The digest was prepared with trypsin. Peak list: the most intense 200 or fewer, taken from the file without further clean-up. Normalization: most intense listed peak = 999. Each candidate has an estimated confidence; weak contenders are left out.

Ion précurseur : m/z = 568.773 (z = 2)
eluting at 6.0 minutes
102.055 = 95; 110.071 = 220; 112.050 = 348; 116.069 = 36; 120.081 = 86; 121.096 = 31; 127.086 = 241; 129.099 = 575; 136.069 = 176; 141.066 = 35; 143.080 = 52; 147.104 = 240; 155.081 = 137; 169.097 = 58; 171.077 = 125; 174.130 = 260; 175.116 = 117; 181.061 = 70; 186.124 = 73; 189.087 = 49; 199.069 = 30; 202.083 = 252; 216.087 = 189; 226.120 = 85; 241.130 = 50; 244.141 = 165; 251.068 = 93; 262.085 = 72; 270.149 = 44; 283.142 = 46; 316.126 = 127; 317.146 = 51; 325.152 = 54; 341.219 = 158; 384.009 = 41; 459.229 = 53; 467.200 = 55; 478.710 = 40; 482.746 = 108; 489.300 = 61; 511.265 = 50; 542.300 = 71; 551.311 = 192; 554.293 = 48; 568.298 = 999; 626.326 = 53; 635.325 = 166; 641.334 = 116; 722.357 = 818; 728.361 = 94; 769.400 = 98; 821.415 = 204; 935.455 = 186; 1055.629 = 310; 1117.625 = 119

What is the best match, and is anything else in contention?
NSNVSGGQAFR
Match confidence: 99%

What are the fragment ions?
imm F 120.081, y1 175.116, b2 202.083, b3 316.126, y9-18(2+) 459.229, y6 635.325, y7 722.357, y8 821.415, y9 935.455

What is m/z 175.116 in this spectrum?
m/z 175.116 is y1: the last residue (R), charge 1+.

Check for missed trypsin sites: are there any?
No site was missed.

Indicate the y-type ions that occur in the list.
y1, y6, y7, y8 and y9.

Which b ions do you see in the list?
b2 and b3.